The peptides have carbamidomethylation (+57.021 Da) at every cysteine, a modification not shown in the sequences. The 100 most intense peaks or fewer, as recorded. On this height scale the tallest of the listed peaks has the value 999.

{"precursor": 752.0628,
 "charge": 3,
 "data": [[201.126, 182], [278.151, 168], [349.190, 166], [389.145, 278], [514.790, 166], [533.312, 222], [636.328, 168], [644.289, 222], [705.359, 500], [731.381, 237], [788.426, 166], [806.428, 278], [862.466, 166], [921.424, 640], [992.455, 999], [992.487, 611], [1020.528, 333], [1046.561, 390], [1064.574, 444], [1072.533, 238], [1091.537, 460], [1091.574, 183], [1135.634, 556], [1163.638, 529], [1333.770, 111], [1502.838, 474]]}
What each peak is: 278.151 y2 +MK; 349.190 y3 +A; 533.312 y5 +IA; 705.359 y7 +GD; 921.424 y9 +DT; 992.487 y10 +A; 1091.537 y11 +V; 1020.528 y19(2+); 862.466 b7; 1064.574 b9 +TT; 1163.638 b10 +V; 1333.770 b12 +VA; 1046.561 b9-H2O
Best match: LTSLRQYTTVVADTGDIAAMK (confidence 99%)
Error: -0.4 ppm | Cleavages seen: 10 of 20 | Precursor neutral mass: 2253.167 Da

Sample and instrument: Sample: Escherichia coli. Recorded for this sample: extract: phosphopeptide enrichment. The peptides result from digestion with trypsin. The spectra were recorded on TripleTOF 5600.